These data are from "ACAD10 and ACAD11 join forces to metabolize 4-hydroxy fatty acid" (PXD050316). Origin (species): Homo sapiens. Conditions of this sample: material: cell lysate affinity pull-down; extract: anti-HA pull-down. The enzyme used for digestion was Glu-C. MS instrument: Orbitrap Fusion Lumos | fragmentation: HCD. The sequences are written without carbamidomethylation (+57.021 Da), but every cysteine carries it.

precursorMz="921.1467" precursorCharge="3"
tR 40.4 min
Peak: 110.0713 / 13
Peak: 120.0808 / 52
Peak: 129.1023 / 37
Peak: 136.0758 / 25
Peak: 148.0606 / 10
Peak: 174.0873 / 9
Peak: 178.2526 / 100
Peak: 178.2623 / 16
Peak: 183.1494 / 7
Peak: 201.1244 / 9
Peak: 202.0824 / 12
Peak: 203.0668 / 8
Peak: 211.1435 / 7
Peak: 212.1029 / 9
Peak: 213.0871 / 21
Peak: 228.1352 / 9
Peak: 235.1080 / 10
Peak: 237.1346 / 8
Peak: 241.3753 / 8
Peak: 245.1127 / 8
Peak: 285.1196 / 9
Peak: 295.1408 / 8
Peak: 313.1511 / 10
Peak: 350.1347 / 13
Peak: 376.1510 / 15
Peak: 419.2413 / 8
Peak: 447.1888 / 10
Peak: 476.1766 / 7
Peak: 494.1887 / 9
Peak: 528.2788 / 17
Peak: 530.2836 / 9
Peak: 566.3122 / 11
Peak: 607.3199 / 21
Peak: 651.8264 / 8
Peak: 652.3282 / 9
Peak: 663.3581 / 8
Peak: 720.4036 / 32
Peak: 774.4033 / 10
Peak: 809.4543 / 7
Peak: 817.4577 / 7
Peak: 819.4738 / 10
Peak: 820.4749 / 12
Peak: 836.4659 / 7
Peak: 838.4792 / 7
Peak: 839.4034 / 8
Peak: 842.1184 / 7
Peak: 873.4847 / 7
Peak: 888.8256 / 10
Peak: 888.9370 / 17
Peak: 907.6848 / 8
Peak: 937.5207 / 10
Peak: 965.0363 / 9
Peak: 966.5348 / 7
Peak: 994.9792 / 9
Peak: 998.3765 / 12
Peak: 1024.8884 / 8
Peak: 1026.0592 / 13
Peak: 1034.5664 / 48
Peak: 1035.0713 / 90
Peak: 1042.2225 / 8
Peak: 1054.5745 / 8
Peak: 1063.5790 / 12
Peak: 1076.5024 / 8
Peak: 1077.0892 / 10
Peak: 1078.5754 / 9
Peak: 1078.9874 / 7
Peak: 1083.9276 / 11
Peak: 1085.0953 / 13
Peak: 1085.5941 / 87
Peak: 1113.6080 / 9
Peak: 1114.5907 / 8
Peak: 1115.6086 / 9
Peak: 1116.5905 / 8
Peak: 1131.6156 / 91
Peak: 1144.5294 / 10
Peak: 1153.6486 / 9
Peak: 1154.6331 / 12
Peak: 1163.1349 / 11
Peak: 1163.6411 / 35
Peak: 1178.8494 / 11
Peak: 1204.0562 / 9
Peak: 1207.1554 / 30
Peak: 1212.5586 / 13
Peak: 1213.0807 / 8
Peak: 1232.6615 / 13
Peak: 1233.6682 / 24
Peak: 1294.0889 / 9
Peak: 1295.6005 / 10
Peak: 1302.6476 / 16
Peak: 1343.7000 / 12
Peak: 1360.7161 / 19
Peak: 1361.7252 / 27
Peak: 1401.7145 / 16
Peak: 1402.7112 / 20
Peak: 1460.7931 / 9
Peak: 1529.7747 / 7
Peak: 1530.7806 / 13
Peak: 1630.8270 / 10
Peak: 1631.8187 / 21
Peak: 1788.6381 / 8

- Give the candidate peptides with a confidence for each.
  SDFSGVTPQRQVVQTPNTVLSTPFR
ID confidence: high
Not ruled out: none

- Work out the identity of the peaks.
  m/z 120.0808: imm F
m/z 203.0668: b2
m/z 295.1408: int TPN-H2O
m/z 313.1511: int TPN
m/z 350.1347: b3
m/z 419.2413: y3
m/z 476.1766: b5-H2O
m/z 494.1887: b5
m/z 566.3122: y10 2+
m/z 607.3199: y5
m/z 651.8264: b12 2+
m/z 652.3282: b12 2+ M+1
m/z 720.4036: y6
m/z 819.4738: y7
m/z 1026.0592: y18-NH3 2+
m/z 1034.5664: y9
m/z 1085.0953: y19 2+
m/z 1113.6080: y10-H2O
m/z 1114.5907: y10-NH3
m/z 1131.6156: y10
m/z 1154.6331: y21-NH3 2+
m/z 1163.1349: y21 2+
m/z 1232.6615: y11
m/z 1302.6476: b12
m/z 1343.7000: y12-NH3
m/z 1360.7161: y12
m/z 1361.7252: y12 M+1
m/z 1401.7145: b13
m/z 1402.7112: b13 M+1
m/z 1529.7747: b14
m/z 1530.7806: b14 M+1
m/z 1630.8270: b15

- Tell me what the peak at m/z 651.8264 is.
  The signal at m/z 651.8264 corresponds to b12 2+, namely the first 12 residues (SDFSGVTPQRQV), charge 2+.

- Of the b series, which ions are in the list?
  b2, b3, b5, b12, b13, b14 and b15.

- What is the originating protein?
  Cell division cycle 5-like protein (CDC5L, Q99459), residues 390 to 414.